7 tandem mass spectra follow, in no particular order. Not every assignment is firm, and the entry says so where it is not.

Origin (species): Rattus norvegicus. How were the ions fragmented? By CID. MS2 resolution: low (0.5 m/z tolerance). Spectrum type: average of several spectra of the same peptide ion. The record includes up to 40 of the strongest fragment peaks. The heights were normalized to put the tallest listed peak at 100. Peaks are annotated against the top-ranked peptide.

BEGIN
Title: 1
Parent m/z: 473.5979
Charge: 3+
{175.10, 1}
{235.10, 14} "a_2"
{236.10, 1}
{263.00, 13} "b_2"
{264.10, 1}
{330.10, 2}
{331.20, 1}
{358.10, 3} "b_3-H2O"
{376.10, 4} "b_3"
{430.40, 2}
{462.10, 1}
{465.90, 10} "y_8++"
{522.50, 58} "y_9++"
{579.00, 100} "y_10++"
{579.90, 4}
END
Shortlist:
  DFILAAADKWLR | 0.90
Modifications: none; Bonds covered: 3 of 11; Species: Rattus norvegicus

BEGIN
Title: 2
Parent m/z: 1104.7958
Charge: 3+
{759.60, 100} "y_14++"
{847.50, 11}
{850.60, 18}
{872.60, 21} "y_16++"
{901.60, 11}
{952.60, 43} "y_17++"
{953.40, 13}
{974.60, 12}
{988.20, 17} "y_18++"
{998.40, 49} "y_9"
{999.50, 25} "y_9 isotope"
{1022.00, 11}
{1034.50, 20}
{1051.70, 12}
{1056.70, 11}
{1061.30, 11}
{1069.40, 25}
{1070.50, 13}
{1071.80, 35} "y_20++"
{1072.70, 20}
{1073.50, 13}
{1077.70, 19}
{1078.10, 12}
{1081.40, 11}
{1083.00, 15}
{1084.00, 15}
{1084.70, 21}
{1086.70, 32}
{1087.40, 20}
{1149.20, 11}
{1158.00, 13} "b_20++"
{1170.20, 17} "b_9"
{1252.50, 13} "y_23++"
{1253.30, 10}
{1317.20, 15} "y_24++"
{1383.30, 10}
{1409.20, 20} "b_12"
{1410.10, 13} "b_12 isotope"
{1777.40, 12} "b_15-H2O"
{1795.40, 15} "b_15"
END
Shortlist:
  C[Pyro-carbamidomethyl]EYLMELM[Oxidation]TPAAC[Carbamidomethyl]PEPPPEVPTDGDHDEL | 0.70
  C[Pyro-carbamidomethyl]EYLM[Oxidation]ELMTPAAC[Carbamidomethyl]PEPPPEVPTDGDHDEL | 0.20
Too few site-determining ions to place the modification firmly.

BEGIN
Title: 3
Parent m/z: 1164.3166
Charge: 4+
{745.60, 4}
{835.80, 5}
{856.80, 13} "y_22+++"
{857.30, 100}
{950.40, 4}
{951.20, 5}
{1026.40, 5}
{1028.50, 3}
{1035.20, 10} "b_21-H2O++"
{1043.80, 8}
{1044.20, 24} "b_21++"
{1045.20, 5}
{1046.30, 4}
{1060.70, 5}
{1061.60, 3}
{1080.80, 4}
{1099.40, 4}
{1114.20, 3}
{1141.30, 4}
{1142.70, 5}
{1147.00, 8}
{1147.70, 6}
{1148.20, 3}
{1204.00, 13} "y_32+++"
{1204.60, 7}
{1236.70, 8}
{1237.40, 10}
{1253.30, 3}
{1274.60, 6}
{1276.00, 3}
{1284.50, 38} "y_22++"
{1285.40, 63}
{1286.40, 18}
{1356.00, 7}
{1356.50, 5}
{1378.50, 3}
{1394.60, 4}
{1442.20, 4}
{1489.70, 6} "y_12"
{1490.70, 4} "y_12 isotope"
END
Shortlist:
  DSEGSDGGELVLGGSDPDHYVPPLTFIPVTIPAYWQVHM[Oxidation]QSVK | 0.90
Modifications: oxidation on M39; Bonds covered: 3 of 42

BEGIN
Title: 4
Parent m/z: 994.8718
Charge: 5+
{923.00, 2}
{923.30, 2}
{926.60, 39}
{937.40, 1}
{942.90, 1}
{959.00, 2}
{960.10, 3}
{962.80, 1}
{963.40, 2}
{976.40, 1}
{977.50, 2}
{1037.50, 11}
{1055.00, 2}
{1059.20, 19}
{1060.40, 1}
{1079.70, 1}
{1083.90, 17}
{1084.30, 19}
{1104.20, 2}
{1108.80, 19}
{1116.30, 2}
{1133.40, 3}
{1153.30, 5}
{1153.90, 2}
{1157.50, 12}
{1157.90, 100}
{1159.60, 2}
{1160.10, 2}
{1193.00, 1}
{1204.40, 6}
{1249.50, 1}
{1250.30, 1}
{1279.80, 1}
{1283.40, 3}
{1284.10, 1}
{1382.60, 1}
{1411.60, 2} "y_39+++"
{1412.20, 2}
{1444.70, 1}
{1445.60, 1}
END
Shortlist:
  ASGEPVVVSGQITGLTEGEHGFHVHQYGDNTQGC[Carbamidomethyl]TTAGPHFNPHSKK | 0.60
  none of these | 0.40

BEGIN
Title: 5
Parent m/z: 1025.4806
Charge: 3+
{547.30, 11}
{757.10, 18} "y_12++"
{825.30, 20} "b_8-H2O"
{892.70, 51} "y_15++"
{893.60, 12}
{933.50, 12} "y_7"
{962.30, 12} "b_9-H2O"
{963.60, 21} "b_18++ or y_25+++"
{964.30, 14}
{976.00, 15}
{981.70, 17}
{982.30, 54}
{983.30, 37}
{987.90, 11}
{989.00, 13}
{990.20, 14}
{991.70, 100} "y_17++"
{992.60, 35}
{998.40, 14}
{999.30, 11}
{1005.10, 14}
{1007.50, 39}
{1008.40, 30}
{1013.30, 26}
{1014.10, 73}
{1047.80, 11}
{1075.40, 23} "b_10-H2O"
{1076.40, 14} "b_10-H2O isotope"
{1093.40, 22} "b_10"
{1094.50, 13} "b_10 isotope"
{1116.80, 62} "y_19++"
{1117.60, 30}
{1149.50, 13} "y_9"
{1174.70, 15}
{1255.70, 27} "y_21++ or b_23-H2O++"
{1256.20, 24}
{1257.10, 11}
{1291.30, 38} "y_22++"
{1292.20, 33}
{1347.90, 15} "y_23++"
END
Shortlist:
  EGGHIAYDHLPTPSSPHESEKEEC[Carbamidomethyl]VRI | 0.90
Modifications: carbamidomethylation on C24; Bonds covered: 8 of 26; Species: Rattus norvegicus

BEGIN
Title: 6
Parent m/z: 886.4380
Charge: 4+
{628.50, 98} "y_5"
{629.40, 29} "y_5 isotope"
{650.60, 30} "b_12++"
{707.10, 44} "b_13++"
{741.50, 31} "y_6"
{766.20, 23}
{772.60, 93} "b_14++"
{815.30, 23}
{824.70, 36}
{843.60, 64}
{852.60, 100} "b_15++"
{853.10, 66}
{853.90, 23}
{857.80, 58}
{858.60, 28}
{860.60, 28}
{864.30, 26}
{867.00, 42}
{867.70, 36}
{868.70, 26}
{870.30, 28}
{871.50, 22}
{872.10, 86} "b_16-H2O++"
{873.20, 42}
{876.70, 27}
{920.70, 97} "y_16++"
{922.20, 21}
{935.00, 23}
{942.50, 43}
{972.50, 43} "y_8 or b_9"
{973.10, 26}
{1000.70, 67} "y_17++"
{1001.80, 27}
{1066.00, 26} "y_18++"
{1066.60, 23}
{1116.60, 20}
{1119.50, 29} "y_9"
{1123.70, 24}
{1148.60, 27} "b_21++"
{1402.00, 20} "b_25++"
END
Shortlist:
  DHLPPPGEETLILMC[Carbamidomethyl]GPPPMIQFAC[Carbamidomethyl]LPNLER | 0.90
Modifications: carbamidomethylation on C15 and carbamidomethylation on C25; Bonds covered: 8 of 30; Species: Rattus norvegicus

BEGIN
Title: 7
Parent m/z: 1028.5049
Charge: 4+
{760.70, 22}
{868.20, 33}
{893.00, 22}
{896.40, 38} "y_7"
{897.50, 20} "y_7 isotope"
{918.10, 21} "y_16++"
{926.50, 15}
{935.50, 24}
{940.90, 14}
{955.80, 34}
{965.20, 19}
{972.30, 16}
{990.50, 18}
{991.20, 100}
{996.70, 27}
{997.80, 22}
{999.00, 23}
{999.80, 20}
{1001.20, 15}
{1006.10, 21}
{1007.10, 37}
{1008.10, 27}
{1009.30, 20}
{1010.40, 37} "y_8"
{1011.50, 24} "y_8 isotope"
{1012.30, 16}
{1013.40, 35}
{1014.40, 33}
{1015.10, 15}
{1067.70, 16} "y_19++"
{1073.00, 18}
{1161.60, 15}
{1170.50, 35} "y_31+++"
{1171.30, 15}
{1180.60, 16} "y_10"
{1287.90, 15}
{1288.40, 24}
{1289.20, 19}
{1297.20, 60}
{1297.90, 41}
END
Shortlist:
  C[Carbamidomethyl]KEGKPVYISLPHFLHASPDVSEPIEGLNPNEDEHR | 0.90
Modifications: carbamidomethylation on C1; Bonds covered: 6 of 35; Species: Rattus norvegicus